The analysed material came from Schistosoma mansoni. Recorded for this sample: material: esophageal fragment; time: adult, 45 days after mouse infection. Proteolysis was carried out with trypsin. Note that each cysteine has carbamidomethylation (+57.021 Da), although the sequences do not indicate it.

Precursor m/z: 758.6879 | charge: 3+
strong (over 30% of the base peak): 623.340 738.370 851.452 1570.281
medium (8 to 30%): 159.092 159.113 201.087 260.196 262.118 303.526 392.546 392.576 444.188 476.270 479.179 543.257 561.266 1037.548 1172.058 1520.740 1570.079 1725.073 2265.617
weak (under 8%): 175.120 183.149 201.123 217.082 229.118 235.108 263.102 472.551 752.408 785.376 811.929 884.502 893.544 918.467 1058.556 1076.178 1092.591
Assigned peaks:
- b2, 201.087
- int(ID-CO), 201.123
- int(SE), 217.082
- int(ID), 229.118
- int(FS), 235.108
- y2, 260.196
- int(FN), 262.118
- int(FD), 263.102
- b4-H2O, 444.188
- y4, 476.270
- int(DFSE), 479.179
- b5-H2O, 543.257
- b5, 561.266
- y5, 623.340
- y6, 738.370
- y7, 851.452
- y9, 1037.548
Ranking:
* EAFNVFDQNGDSVIDFSEIK, high, 90%
Modified residues: none
Elemental formula: C101H148N24O36
Calculated mass: 2273.0488 Da
Precursor error: -3.0 ppm
Matched intensity: 53%
Bonds covered: 8 of 19
Species: Schistosoma mansoni